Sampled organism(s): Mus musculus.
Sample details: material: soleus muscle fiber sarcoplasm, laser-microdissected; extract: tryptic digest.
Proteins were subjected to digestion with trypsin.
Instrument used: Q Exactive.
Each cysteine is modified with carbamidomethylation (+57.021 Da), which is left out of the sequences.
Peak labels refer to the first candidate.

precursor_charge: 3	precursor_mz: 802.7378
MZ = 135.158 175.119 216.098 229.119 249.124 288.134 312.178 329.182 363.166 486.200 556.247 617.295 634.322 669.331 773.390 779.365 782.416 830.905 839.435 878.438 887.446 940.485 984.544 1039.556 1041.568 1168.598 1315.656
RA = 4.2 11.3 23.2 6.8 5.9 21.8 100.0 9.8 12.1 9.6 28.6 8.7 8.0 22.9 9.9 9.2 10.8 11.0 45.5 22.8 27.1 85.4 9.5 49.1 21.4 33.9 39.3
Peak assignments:
175.119	y1 +R
312.178	y2 +H
556.247	y4 +ED
669.331	y5 +L
782.416	y6 +L
839.435	y7 +G
940.485	y8 +T
1039.556	y9 +V
1168.598	y10 +E
1315.656	y11 +F
634.322	b6
878.438	y15-NH3^2
288.134	b3-H2O
617.295	b6-NH3
216.098	int TN
229.119	int ID
249.124	int FT
329.182	int TNI
363.166	int FTN
ID: ASFTNIIDTQFEVTGLLEDHR - almost certain
PTMs: none | Elemental formula: C106H164N28O36 | Calculated monoisotopic mass: 2405.1863 Da | Precursor error: +2.2 ppm | Backbone bonds with an ion: 11 of 20 | Protein: Titin (Ttn, A2ASS6) | Precursor neutral mass: 2405.192 Da